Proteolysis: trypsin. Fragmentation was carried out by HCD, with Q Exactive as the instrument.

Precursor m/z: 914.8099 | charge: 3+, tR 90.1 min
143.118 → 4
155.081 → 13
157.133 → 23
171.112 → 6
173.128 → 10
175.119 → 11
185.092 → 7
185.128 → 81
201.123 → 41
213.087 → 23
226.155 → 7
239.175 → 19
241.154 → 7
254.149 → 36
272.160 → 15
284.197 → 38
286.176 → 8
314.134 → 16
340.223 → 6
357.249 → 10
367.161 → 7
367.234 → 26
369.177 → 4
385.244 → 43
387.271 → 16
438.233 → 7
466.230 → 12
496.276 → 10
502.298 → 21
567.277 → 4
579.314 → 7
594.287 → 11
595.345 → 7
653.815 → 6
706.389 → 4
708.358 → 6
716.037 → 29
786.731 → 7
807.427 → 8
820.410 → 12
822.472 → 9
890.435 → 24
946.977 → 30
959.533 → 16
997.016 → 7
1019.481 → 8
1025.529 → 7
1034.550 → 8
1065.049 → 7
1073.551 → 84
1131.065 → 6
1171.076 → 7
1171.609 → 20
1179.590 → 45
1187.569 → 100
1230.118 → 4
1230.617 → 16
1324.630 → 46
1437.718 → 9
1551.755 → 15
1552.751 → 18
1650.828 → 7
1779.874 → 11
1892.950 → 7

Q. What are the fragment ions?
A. 143.118 (internal AV-CO); 155.081 (internal PG); 157.133 (a2); 171.112 (internal AV); 173.128 (internal VT-CO); 175.119 (y1); 185.092 (internal PD-CO); 185.128 (b2); 201.123 (internal VT); 213.087 (internal PD); 254.149 (internal PGV); 272.160 (internal AVT); 284.197 (b3); 314.134 (internal TPD); 357.249 (a4); 367.161 (internal PDPG); 367.234 (b4-H2O); 369.177 (internal DPGV); 385.244 (b4); 387.271 (y3); 466.230 (internal PDPGV); 496.276 (internal PGVIE); 502.298 (y4); 579.314 (b6-H2O); 594.287 (y10^2); 595.345 (internal PGVIEV); 653.815 (y11-H2O^2); 820.410 (y22^3); 890.435 (y7); 946.977 (y16^2); 1019.481 (y8); 1073.551 (y19^2); 1131.065 (y20^2); 1171.076 (y21-NH3^2); 1179.590 (y21^2); 1187.569 (y10); 1230.118 (y22^2); 1324.630 (y11); 1437.718 (y12); 1551.755 (y13); 1552.751 (y13+i); 1650.828 (y14); 1779.874 (y15); 1892.950 (y16)

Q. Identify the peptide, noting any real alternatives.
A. LAVTPDPGVIEVNIHPAESWDDLVR
P(correct): 0.99
Alternatives: none found